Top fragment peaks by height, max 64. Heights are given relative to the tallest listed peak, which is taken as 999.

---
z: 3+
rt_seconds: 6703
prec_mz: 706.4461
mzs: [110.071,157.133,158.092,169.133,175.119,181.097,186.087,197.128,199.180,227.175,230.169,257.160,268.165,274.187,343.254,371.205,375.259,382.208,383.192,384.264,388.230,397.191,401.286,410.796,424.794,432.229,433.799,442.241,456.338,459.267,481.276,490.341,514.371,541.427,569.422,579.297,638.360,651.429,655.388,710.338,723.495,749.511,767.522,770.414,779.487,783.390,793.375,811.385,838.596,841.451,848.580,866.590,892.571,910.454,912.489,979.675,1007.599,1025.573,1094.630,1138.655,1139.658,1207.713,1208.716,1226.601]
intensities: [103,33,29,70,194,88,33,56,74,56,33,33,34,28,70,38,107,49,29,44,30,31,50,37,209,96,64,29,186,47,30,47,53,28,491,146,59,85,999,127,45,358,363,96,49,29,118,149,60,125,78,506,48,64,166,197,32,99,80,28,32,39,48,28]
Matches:
#1 (tmt)-LLLPTVLLLAADPVANVR (99%)
PTMs: a TMT 6/10/11-plex tag on the N-terminus; Formula: C96[13C]4H174N23[15N]O25; Calculated monoisotopic mass: 2116.3187 Da; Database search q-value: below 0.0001; Precursor neutral mass: 2116.316 Da
Matched peaks:
- y1, 175.119
- y2, 274.187
- y3, 388.230
- y4, 459.267
- y6, 655.388
- y7, 770.414
- y8, 841.451
- y9, 912.489
- y10, 1025.573
- y11, 1138.655
- b1, 343.254
- b2, 456.338
- b3, 569.422
- b5, 767.522
- b6, 866.590
- b7, 979.675
- y1-NH3, 158.092
- y2-NH3, 257.160
- y3-NH3, 371.205
- y4-NH3, 442.241
- y6-NH3, 638.360
- b5-H2O, 749.511
- b6-H2O, 848.580
- a3, 541.427
- a6, 838.596
- PV-CO internal, 169.133
- AN internal, 186.087
- PV internal, 197.128
- LL-CO internal, 199.180
- LL internal, 227.175
- PVA internal, 268.165
- PVAN internal, 382.208
- ADPV internal, 383.192
- PVANV internal, 481.276
- tag ion, 230.169
- y11+i, 1139.658

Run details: Taxonomy: Drosophila melanogaster. Recorded for this sample: material: embryos; time: 18-24 h after egg laying; extract: anti-HA immunoprecipitation; mixed conditions: BRWD3-HA IP and Oregon-R control IP, 3 replicates each. Proteins were proteolysed with trypsin. Acquired on Orbitrap Fusion with HCD.